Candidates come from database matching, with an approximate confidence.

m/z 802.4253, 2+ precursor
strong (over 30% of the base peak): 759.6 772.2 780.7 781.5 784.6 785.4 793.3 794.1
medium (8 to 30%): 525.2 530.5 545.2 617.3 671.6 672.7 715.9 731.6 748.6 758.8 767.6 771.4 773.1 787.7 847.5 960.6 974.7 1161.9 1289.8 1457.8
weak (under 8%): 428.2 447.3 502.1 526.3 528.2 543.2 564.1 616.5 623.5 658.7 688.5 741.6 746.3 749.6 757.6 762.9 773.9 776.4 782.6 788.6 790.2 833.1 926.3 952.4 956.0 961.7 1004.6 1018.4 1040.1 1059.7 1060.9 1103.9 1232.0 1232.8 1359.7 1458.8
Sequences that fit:
#1 [Carbamyl]-VSEGEVLVMRSGAVK (moderate, 80%)
Peak annotations:
530.5,y10^2
545.2,b5
617.3,y6
623.5,y12^2
731.6,y14^2
748.6,y7
749.6,y7 isotope
757.6,b7
793.3,prec-H2O^2
847.5,y8
960.6,y9
961.7,y9 isotope
1059.7,y10
1060.9,y10 isotope
1457.8,b14
1458.8,b14 isotope

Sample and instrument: The sample comes from Bacillus subtilis subsp. subtilis str. 168. Experimental condition: strain: 168 trp+; material: cells; extract: Lys-C digest; method: LTQ Orbitrap Elite, CID. Dissociation method: CID. MS2 resolution: low (0.5 m/z tolerance).